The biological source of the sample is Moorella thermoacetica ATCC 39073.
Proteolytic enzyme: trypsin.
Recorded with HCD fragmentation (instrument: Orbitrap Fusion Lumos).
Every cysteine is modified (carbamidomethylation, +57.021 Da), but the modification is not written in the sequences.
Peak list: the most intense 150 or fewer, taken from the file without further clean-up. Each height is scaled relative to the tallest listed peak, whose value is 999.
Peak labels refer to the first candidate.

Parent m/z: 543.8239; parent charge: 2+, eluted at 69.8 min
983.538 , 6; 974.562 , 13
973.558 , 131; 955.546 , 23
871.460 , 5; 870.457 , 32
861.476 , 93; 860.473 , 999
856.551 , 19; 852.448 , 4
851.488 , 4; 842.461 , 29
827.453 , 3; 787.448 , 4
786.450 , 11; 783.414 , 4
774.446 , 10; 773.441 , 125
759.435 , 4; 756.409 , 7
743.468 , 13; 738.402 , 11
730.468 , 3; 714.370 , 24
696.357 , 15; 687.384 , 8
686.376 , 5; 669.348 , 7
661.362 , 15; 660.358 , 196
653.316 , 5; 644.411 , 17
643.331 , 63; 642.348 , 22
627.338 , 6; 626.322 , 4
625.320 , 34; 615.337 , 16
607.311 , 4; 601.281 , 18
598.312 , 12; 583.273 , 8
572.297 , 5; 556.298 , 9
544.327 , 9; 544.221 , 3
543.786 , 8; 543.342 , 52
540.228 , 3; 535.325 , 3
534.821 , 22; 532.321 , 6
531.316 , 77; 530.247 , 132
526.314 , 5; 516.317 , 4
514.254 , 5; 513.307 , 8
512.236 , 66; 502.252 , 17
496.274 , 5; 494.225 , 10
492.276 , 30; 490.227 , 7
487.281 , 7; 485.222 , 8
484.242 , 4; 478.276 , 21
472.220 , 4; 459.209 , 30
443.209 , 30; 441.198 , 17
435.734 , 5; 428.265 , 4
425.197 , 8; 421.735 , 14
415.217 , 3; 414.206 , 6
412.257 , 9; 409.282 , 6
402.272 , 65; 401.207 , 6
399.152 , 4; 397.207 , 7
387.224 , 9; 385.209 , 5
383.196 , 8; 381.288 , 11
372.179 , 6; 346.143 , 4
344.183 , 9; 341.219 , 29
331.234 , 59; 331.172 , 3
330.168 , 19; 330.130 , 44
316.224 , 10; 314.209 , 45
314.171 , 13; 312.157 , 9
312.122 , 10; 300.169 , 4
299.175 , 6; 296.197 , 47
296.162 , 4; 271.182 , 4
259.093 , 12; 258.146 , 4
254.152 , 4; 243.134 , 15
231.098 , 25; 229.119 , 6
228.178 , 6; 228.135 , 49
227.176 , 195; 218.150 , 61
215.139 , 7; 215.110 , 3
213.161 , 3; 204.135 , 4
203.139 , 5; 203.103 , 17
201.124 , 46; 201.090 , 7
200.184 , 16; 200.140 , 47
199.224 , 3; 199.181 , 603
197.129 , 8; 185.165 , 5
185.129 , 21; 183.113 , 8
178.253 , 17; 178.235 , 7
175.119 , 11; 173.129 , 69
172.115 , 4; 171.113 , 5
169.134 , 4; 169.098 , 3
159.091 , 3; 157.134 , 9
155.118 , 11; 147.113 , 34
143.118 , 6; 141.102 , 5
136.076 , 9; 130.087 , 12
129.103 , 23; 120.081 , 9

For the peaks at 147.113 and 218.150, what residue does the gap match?
With a residue mass of 71.037, alanine (A) matches the gap of 71.037.

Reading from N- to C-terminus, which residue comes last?
Lysine, i.e. K.

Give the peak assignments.
147.113 -> y1 +K, 218.150 -> y2 +A, 331.234 -> y3 +I, 402.272 -> y4 +A, 531.316 -> y5 +E, 660.358 -> y6 +E, 773.441 -> y7 +L, 387.224 -> y7++, 860.473 -> y8 +S, 973.558 -> y9 +L, 487.281 -> y9++, 227.176 -> b2 +LL, 314.209 -> b3 +S, 756.409 -> b7, 129.103 -> y1-H2O, 130.087 -> y1-NH3, 200.140 -> y2-H2O, 201.124 -> y2-NH3, 513.307 -> y5-H2O, 642.348 -> y6-H2O, 643.331 -> y6-NH3, 842.461 -> y8-H2O, 421.735 -> y8-H2O++, 955.546 -> y9-H2O, 478.276 -> y9-H2O++, 296.197 -> b3-H2O, 409.282 -> b4-H2O, 738.402 -> b7-H2O, 851.488 -> b8-H2O, 199.181 -> a2, 534.821 -> p-H2O++, 157.134 -> internal AI-CO, 185.129 -> internal AI, 215.139 -> internal LE-CO, 231.098 -> internal EE-CO, 243.134 -> internal LE, 259.093 -> internal EE, 296.162 -> internal EAI-H2O, 312.122 -> internal EEA-H2O, 312.157 -> internal SLE-H2O, 314.171 -> internal EAI, 330.130 -> internal EEA, 330.168 -> internal SLE, 372.179 -> internal LEE, 385.209 -> internal EAIA, 459.209 -> internal SLEE, 200.184 -> a2 iso1, 228.178 -> b2 iso1, 331.172 -> internal SLE iso1, 532.321 -> y5 iso1, 535.325 -> p-H2O++ iso1, 661.362 -> y6 iso1, 774.446 -> y7 iso1, 861.476 -> y8 iso1, 974.562 -> y9 iso1

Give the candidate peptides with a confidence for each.
LLSLEEAIAK (confidence 0.99)

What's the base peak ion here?
For m/z 860.473, the assignment is y8: the last 8 residues (SLEEAIAK), charge 1+.

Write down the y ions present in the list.
y1, y2, y3, y4, y5, y6, y7, y8 and y9.

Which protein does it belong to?
Dihydroorotase (Moth_1302, Q2RIX4), residues 443 to 452; it is shared, with other genes numbering 1.